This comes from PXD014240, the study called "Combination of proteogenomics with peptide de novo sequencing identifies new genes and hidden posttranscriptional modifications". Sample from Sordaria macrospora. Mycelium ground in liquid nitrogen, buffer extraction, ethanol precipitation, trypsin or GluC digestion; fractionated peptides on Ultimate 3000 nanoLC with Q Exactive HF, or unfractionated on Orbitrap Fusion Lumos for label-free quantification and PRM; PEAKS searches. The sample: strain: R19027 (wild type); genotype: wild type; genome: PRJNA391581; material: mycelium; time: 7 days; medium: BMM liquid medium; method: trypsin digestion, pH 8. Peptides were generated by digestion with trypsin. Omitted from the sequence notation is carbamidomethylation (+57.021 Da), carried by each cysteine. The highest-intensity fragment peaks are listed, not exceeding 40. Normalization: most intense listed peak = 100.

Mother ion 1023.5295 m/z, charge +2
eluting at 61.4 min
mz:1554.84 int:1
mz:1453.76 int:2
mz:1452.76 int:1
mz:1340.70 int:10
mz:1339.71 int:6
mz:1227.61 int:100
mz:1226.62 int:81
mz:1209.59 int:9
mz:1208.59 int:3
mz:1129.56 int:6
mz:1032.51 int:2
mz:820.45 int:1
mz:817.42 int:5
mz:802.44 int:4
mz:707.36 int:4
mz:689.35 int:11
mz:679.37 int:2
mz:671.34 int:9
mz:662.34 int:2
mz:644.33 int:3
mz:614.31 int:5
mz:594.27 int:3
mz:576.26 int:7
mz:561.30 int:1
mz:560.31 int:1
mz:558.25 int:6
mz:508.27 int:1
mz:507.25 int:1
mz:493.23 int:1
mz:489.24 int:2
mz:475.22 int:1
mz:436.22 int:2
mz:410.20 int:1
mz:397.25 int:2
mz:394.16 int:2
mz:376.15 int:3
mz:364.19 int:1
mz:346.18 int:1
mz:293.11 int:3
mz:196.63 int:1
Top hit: SLYETLLPPSQPQGVSSSR, probability 0.99
Mods: none
Formula: C89H144N24O31
Calculated mass: 2045.0429 Da
Share of listed intensity explained: 55%
From protein: Calpain catalytic domain-containing protein (SMACR_04079, A0A8S8ZMG9)
Measured neutral mass: 2045.044 Da
Order not fixed by the main ion series: S1-Y3, S10-Q11, P12-V15, S16-R19
Identified fragments: y12 = 1226.62, b6-H2O = 689.35, y13 isotope = 1340.70, y12-NH3 = 1209.59, b5-H2O = 576.26, y11 = 1129.56, y13 = 1339.71, y8 = 817.42, b6 = 707.36, b7-H2O = 802.44, YET-H2O internal = 376.15, YE internal = 293.11, b5 = 594.27, y12-H2O = 1208.59, y10 = 1032.51, y4 = 436.22, a6 = 679.37, YET internal = 394.16, b7 = 820.45, b3 = 364.19, LYET internal = 507.25, b3-H2O = 346.18, b4 = 493.23, PPSQ internal = 410.20, b4-H2O = 475.22